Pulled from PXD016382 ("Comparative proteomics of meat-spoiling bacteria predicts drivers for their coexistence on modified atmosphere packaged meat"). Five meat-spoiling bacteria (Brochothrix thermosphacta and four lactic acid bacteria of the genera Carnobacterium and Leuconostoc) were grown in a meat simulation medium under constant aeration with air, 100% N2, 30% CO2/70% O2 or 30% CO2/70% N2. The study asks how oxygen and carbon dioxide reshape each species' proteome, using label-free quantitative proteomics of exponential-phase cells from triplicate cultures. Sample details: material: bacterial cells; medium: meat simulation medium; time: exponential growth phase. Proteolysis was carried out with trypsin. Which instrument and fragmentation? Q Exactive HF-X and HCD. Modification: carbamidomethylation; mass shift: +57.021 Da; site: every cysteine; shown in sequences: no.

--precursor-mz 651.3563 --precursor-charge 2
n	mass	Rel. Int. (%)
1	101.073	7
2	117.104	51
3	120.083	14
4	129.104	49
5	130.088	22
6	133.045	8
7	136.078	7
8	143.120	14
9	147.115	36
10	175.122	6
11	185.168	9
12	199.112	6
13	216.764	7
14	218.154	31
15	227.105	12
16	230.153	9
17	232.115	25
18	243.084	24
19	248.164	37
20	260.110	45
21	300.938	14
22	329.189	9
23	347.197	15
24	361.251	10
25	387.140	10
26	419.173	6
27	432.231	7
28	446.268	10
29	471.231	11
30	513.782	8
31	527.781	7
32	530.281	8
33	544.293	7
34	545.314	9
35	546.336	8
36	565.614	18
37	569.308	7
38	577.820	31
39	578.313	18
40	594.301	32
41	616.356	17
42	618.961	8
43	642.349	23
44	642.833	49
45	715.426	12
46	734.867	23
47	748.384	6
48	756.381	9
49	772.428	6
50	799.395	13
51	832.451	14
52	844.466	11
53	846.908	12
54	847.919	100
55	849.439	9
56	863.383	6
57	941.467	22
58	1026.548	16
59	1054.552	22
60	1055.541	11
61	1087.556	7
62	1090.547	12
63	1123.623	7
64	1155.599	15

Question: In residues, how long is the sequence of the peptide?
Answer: Number of residues: 11.

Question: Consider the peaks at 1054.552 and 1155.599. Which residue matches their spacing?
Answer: The gap is 101.047, which matches threonine (T), residue mass 101.048.

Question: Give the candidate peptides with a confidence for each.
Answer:
- FPERPEGQLTK 0.99

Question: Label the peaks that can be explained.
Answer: 101.073: imm. Q; 120.083: imm. F; 129.104: y1-H2O; 130.088: y1-NH3; 147.115: y1; 230.153: y2-H2O; 248.164: y2; 329.189: y6-H2O(2+); 361.251: y3; 471.231: b8(2+); 527.781: b9(2+); 530.281: b4; 546.336: y5; 569.308: y10-NH3(2+); 577.820: y10(2+); 642.349: precursor-H2O(2+); 756.381: b6; 772.428: y7; 941.467: b8; 1026.548: a9; 1054.552: b9; 1155.599: b10
Probable co-eluting peptide: VCPECGQYKGETVVEAK (3+), giving 218.154: y2; 260.110: b2; 347.197: y3; 446.268: y4; 832.451: y8; 1123.623: y10